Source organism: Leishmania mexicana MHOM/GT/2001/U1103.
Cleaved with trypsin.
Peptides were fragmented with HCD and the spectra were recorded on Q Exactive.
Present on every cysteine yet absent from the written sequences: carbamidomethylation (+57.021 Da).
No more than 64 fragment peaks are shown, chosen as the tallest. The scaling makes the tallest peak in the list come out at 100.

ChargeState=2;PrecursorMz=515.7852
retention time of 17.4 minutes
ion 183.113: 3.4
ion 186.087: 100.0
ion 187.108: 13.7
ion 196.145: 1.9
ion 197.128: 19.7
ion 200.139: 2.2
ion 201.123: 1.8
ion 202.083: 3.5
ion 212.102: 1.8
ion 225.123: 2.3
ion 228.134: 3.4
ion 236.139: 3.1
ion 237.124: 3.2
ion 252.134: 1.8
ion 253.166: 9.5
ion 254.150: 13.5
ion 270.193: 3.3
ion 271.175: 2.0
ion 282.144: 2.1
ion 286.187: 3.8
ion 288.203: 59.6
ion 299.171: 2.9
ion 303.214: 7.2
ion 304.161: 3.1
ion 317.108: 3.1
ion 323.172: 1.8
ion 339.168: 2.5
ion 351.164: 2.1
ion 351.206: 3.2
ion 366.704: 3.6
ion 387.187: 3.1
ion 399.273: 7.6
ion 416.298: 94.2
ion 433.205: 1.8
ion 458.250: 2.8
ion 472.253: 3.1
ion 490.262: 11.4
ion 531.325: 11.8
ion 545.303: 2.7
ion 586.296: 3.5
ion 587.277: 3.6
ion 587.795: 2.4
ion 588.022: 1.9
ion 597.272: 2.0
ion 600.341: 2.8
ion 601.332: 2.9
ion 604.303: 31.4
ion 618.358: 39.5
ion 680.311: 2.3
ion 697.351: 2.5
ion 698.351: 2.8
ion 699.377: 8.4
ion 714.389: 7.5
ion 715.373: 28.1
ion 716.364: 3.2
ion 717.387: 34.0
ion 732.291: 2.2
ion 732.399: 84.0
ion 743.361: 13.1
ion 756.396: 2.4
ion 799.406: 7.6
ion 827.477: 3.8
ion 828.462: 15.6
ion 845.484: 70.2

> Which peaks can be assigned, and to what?
303.214 y2 +RK, 416.298 y3 +L, 531.325 y4 +D, 618.358 y5 +S, 732.399 y6 +N, 366.704 y6²⁺, 845.484 y7 +L, 186.087 b2 +GQ, 299.171 b3 +L, 286.187 y2-NH3, 399.273 y3-NH3, 600.341 y5-H2O, 601.332 y5-NH3, 714.389 y6-H2O, 715.373 y6-NH3, 827.477 y7-H2O, 828.462 y7-NH3, 282.144 b3-NH3, 271.175 a3, 200.139 internal LN-CO, 202.083 internal NS, 228.134 internal LN, 270.193 internal LR, 317.108 internal NSD, 472.253 internal SDLR

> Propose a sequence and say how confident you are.
GQLNSDLRK
Certainty: secure

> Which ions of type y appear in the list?
y2, y3, y4, y5, y6 and y7.

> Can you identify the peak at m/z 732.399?
m/z 732.399 is due to y6, that is, the last 6 residues (NSDLRK), charge 1+.